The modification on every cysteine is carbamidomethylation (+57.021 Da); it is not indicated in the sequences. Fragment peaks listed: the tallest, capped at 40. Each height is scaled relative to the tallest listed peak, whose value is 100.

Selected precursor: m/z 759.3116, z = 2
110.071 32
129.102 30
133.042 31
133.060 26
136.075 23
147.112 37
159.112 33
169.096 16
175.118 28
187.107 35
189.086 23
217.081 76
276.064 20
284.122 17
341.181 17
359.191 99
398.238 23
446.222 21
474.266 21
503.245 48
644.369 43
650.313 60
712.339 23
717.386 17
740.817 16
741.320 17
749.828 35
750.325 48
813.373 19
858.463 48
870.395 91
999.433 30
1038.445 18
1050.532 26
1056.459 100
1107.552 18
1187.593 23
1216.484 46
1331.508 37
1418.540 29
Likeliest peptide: VSDCGEGYFGSPDK
P(correct): 99%
Alternatives: none found
PTMs: only the fixed ones
Molecular formula: C64H92N16O25S
Calculated monoisotopic mass: 1516.6140 Da
Error: -3.5 ppm
Cleavages seen: 12 of 13
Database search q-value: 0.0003
Source protein: Deleted in malignant brain tumors 1 protein-like (LOC116299620, A0A6P8IDD0)
Termini: one end was not made by the enzyme
Order not shown by the fragments: P12-D13
Assignments:
129.102: y1-18
133.042: imm(C(cam))
136.075: imm(Y)
147.112: y1
159.112: a2
169.096: b2-18
187.107: b2
276.064: internal-DC
284.122: b3-18
341.181: y3-18
359.191: y3
446.222: y4
503.245: y5
650.313: y6
813.373: y7
870.395: y8
999.433: y9
1038.445: y10-18
1056.459: y10
1216.484: y11
1331.508: y12
1418.540: y13

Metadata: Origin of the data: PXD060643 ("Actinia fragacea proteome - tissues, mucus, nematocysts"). Sample source (organism): Actinia fragacea. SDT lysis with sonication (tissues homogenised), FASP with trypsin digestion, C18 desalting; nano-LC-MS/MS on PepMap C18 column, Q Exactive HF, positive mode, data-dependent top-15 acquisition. Sample conditions: extract: SDT buffer protein extract, trypsin digest. The proteins were cleaved with trypsin. The peptide ions were fragmented by HCD; the mass spectrometer was Q Exactive HF.